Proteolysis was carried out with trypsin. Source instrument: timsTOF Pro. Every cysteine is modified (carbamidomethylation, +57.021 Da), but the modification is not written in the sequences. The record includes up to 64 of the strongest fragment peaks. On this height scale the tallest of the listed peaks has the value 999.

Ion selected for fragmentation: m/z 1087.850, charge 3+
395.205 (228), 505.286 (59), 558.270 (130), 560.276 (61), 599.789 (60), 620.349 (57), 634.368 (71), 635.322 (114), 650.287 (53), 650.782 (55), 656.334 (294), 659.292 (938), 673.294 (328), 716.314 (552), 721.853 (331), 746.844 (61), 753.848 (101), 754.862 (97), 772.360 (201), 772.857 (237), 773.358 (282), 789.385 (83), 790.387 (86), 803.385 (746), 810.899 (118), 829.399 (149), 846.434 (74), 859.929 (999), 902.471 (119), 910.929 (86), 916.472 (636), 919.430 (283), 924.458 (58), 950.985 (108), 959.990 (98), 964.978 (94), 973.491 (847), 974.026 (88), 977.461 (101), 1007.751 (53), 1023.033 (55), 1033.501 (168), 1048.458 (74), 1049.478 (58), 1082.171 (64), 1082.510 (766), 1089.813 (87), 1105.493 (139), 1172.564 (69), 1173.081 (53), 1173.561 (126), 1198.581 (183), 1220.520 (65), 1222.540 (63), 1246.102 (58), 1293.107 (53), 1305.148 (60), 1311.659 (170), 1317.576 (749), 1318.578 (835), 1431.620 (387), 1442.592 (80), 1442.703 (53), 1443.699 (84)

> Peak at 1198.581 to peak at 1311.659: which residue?
The residue matching the gap of 113.078 is leucine or isoleucine (L/I), residue mass 113.084.

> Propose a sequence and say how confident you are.
VGDDYIVDHAIIMYLINPNGEFVDYYGR, 90%

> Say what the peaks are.
395.205 = y3 | 558.270 = y4 | 599.789 = b11++ | 650.287 = y11-NH3++ | 656.334 = b12++ | 673.294 = y5 | 721.853 = b13++ | 772.360 = y6 | 803.385 = b14++ | 859.929 = b15++ | 916.472 = b16++ | 919.430 = y7 | 964.978 = b17-NH3++ | 973.491 = b17++ | 1048.458 = y8 | 1082.171 = precursor-NH3+++ | 1105.493 = y9 | 1198.581 = b11 | 1311.659 = b12 | 1442.703 = b13 | 1443.699 = b13 iso1

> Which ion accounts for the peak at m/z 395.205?
Peak at m/z 395.205, assigned y3: the last 3 residues (YGR), charge 1+.

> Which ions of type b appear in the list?
b11, b12, b13, b14, b15, b16 and b17.

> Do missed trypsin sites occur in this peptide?
It has none.

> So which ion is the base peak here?
m/z 859.929 is identified as b15++, representing the first 15 residues (VGDDYIVDHAIIMYL), charge 2+.